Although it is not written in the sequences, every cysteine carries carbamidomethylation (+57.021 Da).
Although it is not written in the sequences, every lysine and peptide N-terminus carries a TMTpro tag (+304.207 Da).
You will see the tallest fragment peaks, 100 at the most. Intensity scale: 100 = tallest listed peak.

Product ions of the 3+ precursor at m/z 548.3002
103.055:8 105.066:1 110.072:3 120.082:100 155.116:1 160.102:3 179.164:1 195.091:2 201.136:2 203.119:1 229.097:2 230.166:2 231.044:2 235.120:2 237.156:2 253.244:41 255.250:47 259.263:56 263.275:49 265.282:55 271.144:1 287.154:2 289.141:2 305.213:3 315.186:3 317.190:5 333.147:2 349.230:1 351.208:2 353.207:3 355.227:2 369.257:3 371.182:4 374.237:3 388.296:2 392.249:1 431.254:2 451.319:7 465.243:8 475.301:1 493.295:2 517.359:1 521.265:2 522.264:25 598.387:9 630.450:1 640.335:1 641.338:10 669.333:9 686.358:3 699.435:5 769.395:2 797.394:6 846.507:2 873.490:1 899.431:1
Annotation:
451.319: y1
598.387: y2
699.435: y3
846.507: y4
465.243: b1
522.264: b2
669.333: b3
797.394: b4
641.338: a3
769.395: a4
120.082: immonium F
305.213: intact tag
Hits:
1. CGFQFTFK 99%
Modified residues: only the fixed ones
Formula: C65[13C]14H117N13[15N]4O18S
Calculated monoisotopic mass: 1641.8834 Da
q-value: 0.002
Measured neutral mass: 1641.879 Da
Order not fixed by the main ion series: none

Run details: The sample is from Cricetulus griseus. Conditions of this sample: run type: fraction series; strain: CHO-K1 GS; material: cells; extract: tryptic peptides, high pH reversed-phase fraction; fraction: fraction 4. Digest: trypsin. Instrument = timsTOF Pro.